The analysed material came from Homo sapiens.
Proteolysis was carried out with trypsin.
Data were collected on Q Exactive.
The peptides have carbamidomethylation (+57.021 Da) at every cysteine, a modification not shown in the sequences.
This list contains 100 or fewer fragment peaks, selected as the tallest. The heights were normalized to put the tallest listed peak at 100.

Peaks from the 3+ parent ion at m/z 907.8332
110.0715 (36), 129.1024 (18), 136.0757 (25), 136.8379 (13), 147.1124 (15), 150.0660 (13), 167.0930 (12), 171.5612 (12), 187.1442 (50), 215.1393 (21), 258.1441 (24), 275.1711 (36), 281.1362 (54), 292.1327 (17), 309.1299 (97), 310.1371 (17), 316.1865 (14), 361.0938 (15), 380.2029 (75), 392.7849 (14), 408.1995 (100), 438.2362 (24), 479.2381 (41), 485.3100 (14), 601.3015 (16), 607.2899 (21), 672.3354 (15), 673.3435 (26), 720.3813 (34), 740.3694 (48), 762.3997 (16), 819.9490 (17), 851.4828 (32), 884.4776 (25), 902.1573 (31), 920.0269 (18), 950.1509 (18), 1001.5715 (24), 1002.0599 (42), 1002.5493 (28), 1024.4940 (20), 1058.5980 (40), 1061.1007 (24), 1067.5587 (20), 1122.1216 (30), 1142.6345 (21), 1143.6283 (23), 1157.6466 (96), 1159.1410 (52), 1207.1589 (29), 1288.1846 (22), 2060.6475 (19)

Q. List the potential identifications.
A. GGGHVAQIYAIRQSISKALVAYYQK
Chance of being right: 99%

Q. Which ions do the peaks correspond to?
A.
147.1124: y1
275.1711: y2
438.2362: y3
601.3015: y4
672.3354: y5
884.4776: y7
920.0269: y16++
1001.5715: y17++
1122.1216: y19++
1157.6466: y20++
309.1299: b4
408.1995: b5
479.2381: b6
607.2899: b7
720.3813: b8
1067.5587: b11
819.9490: b16++
1061.1007: b21++
1142.6345: b22++
1288.1846: b24++
129.1024: y1-H2O
258.1441: y2-NH3
281.1362: a4
380.2029: a5
902.1573: prec-NH3+++
110.0715: imm H
136.0757: imm Y

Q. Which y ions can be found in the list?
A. y1, y2, y3, y4, y5, y7, y16, y17, y19 and y20.

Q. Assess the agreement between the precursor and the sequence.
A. The calculated m/z is 907.8327, so the error is +0.6 ppm.

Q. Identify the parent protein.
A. Small ribosomal subunit protein uS9 (RPS16, P62249), residues 74 to 98.

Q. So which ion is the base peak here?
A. You are looking at b5 at m/z 408.1995, which corresponds to the first 5 residues (GGGHV), charge 1+.